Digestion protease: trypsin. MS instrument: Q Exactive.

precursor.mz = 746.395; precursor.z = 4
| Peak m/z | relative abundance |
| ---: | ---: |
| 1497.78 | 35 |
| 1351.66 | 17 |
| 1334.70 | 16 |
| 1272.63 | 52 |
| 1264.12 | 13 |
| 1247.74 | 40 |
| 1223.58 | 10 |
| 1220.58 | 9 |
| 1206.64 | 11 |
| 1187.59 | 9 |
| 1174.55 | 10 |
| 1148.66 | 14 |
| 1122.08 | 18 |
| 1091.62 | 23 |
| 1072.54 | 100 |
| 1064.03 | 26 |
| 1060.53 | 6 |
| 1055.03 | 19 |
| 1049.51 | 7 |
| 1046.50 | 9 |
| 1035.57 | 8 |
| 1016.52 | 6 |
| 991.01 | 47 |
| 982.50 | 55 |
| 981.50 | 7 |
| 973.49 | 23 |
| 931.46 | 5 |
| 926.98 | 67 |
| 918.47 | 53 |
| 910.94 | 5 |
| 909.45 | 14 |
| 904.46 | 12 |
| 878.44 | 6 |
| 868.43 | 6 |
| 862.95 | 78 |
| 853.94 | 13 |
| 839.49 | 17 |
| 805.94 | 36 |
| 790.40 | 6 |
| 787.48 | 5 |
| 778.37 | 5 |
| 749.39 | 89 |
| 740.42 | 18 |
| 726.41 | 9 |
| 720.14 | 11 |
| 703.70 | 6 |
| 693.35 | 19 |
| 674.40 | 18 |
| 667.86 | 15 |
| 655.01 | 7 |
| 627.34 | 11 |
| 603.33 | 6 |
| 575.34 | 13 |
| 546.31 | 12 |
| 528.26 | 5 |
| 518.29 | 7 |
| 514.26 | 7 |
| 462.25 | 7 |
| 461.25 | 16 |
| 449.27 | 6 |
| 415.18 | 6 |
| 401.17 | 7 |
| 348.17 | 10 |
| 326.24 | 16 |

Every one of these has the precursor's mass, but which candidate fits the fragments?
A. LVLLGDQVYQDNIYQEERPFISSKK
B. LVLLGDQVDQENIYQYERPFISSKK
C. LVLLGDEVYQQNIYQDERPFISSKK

The answer is LVLLGDEVYQQNIYQDERPFISSKK, option C.

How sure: high
Assigned peaks: internal GDEV 401.17, internal LGDE 415.18, y4 449.27, y9++ 546.31, y11++ 667.86, b7 740.42, y12++ 749.39, y13++ 805.94, b8 839.49, y14-H2O++ 853.94, y14++ 862.95, y15-NH3++ 918.47, y15++ 926.98, y16-NH3++ 982.50, y16++ 991.01, y17-NH3++ 1064.03, y17++ 1072.54, y9 1091.62, y18++ 1122.08, y10 1206.64, y21-NH3++ 1264.12, y21++ 1272.63, y11 1334.70, y12 1497.78